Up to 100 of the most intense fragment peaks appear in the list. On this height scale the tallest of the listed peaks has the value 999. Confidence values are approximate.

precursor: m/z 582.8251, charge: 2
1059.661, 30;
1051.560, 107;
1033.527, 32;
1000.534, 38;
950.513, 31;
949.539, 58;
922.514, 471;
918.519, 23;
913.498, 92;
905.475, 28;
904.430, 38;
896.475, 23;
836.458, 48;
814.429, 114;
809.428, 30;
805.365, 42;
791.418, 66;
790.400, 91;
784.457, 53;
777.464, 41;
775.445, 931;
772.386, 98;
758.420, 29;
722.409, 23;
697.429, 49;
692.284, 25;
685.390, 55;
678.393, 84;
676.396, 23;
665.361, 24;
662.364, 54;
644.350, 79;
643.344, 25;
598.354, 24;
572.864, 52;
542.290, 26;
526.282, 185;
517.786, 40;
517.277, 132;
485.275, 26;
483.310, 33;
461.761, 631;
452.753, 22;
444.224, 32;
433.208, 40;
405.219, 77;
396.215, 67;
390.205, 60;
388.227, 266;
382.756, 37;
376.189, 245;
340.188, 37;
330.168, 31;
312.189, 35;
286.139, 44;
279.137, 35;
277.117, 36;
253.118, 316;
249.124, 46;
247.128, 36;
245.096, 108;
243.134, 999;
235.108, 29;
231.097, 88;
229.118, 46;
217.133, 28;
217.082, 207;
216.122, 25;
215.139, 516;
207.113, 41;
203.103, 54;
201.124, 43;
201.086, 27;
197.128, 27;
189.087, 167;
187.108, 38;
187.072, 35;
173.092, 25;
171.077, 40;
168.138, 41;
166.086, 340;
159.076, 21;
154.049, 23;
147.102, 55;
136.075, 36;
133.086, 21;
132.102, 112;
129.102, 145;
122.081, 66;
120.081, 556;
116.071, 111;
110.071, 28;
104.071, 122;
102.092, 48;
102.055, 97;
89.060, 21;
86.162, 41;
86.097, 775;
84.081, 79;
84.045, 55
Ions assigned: y1 = 132.102; y2 = 247.128; y5 = 678.393; y6 = 775.445; y6^2 = 388.227; y7 = 922.514; y7^2 = 461.761; y8 = 1051.560; y8^2 = 526.282; b2 = 243.134; b3 = 390.205; b7 = 918.519; b8^2 = 517.277; y2-H2O = 229.118; y6-NH3 = 758.420; y7-H2O^2 = 452.753; a2 = 215.139; internal-EF-CO = 249.124; internal-EF = 277.117; internal-PFRKD = 644.350; imm. E-H2O = 84.045; imm. K-NH3 = 84.081; imm. L/I = 86.097; imm. E = 102.055; imm. F = 120.081
Rank 1: LEFPFRKDL (99%)
Modifications: none
Chemical formula: C56H85N13O14
Matched intensity: 58%
Cleavages seen: 6 of 8
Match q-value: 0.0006
Species: Homo sapiens
Neutral mass: 1163.636 Da

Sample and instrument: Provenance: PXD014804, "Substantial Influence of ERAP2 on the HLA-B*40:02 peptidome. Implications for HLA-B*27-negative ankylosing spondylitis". Organism: Homo sapiens. Digestion: none; peptides measured without protease treatment. Fragmentation by HCD; spectra measured on Q Exactive.